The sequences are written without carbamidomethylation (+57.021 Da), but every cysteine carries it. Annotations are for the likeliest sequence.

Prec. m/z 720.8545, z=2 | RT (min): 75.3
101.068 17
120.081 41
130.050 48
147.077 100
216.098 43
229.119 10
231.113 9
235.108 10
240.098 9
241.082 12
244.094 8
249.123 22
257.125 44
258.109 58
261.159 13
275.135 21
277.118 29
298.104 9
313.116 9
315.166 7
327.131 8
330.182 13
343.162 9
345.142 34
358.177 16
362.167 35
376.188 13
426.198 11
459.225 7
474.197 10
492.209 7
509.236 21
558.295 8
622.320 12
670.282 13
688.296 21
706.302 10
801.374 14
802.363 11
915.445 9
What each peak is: 147.077 = y1 +Q, 275.135 = y2 +Q, 362.167 = y3 +S, 509.236 = y4 +F, 622.320 = y5 +I, 277.118 = b2 +EF, 376.188 = b3 +V, 706.302 = b6 +ENS, 130.050 = y1-NH3, 257.125 = y2-H2O, 258.109 = y2-NH3, 345.142 = y3-NH3, 492.209 = y4-NH3, 358.177 = b3-H2O, 688.296 = b6-H2O, 801.374 = b7-H2O, 802.363 = b7-NH3, 915.445 = b8-NH3, 249.123 = a2, 216.098 = int. SQ, 229.119 = int. VE, 235.108 = int. FS, 244.094 = int. EN, 261.159 = int. IF, 315.166 = int. NSI, 343.162 = int. VEN, 120.081 = imm F
Putative IDs:
1. EFVENSIIFSQQ: almost certain
PTMs: none | Chemical formula: C65H97N15O22 | Backbone bonds with an ion: 8 of 11 | Source protein: Argininosuccinate synthase (SMACR_05724, A0A8S9A3T6) | Position in protein: 336-347 | Residues the ladder does not order: E1-F2, E4-S6

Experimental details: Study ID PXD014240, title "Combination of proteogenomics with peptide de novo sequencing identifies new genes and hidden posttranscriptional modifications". Sampled organism(s): Sordaria macrospora. Protein cleavage by trypsin.